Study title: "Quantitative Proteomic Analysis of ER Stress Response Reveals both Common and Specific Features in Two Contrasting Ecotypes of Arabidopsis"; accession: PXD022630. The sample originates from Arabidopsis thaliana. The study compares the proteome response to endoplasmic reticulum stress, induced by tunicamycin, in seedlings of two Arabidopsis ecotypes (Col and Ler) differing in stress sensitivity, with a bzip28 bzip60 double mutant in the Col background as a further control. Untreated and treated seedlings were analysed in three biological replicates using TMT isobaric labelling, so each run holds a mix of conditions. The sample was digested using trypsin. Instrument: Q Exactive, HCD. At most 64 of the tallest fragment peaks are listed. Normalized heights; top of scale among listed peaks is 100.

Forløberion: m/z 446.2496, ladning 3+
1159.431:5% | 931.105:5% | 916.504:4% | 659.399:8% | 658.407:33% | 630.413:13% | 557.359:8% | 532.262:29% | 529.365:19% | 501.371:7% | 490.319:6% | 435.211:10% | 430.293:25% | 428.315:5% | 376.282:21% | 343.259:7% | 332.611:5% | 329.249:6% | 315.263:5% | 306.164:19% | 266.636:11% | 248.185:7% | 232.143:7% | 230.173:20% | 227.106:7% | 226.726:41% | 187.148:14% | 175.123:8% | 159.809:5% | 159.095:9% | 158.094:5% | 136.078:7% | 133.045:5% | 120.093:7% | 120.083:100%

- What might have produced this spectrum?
  [+229.1629]-LSVEFPEMR
Reliability: almost certain

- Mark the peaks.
  - y1, 175.12
- y2, 306.16
- y3, 435.21
- y4, 532.26
- y4²⁺, 266.64
- b1, 343.26
- b2, 430.29
- b3, 529.37
- b4, 658.41
- y1-NH3, 158.09
- a1, 315.26
- a3, 501.37
- a4, 630.41
- internal PE, 227.11
- imm(F), 120.08
- whole tag, 230.17
- b4+i, 659.40

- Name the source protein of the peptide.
  CDK5RAP1-like protein (At4g36390, Q8H0V1), residues 384 to 392; it is shared, with other genes numbering 1.

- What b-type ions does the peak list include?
  b1, b2, b3 and b4.

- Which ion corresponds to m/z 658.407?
  For m/z 658.407, the assignment is b4: the first 4 residues (LSVE), charge 1+.

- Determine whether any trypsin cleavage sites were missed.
  Missed cleavages: none.